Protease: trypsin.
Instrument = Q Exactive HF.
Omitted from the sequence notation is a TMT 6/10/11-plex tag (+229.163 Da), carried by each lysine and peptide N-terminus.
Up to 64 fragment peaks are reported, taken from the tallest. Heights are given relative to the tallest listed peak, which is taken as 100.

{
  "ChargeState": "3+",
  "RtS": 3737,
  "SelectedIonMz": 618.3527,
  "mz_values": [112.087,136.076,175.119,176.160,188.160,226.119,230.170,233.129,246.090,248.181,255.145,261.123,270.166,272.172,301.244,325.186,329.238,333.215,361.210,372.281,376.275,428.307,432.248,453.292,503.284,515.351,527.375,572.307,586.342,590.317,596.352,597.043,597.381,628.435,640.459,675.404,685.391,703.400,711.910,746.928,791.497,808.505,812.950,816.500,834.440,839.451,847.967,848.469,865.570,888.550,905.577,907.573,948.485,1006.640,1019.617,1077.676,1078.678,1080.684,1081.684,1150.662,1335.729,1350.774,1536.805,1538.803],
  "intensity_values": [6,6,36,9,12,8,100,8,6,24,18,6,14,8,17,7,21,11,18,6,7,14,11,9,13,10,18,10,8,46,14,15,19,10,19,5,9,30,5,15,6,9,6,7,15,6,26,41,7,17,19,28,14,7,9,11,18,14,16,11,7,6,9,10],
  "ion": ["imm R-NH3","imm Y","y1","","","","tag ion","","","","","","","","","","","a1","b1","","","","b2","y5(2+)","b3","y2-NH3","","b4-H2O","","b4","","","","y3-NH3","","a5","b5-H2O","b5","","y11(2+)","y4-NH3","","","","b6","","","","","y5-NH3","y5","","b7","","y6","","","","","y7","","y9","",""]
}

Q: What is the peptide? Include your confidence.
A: MAASIMNPYIKR
P(correct): 99%

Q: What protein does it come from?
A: ATP synthase peripheral stalk subunit OSCP, mitochondrial (ATP5PO, A0A9L0SXV8), residues 88 to 99.

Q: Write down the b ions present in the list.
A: b1, b2, b3, b4, b5, b6 and b7.

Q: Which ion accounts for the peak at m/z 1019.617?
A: m/z 1019.617 corresponds to y6, i.e. the last 6 residues (NPYIKR), charge 1+.

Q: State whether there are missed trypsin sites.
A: No cut occurred after K11, so the count is 1.